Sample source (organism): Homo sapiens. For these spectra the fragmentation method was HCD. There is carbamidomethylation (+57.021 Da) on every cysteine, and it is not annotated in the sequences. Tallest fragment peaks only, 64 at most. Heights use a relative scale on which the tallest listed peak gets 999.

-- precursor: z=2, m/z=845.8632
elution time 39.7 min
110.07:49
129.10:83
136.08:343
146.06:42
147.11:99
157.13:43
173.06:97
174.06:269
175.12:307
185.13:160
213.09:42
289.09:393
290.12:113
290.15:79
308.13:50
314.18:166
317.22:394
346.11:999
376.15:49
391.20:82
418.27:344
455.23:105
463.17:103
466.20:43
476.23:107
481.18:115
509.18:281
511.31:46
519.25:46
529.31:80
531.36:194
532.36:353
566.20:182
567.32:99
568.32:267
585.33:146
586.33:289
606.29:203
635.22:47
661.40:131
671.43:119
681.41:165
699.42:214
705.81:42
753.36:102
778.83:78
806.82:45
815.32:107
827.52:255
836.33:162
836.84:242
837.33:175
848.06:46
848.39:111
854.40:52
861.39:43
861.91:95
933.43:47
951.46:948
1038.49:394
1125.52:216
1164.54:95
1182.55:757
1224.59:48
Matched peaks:
136.08 Imm-Y
175.12 y1
290.12 internal YGS-H2O
290.15 y2
308.13 internal YGS
391.20 y3
476.23 y8++
519.25 y4
606.29 y5
635.22 b6-H2O
753.36 y6
837.33 b8
854.40 y7
951.46 y8
1038.49 y9
1125.52 y10
1164.54 y11-H2O
1182.55 y11
Candidate: [Carbamyl]-MNGYGSSPTFSQTDR
Match confidence: confident
Formula: C69H103N21O27S
Precursor mass error: +3.9 ppm
Species: Homo sapiens
Observed mass: 1689.712 Da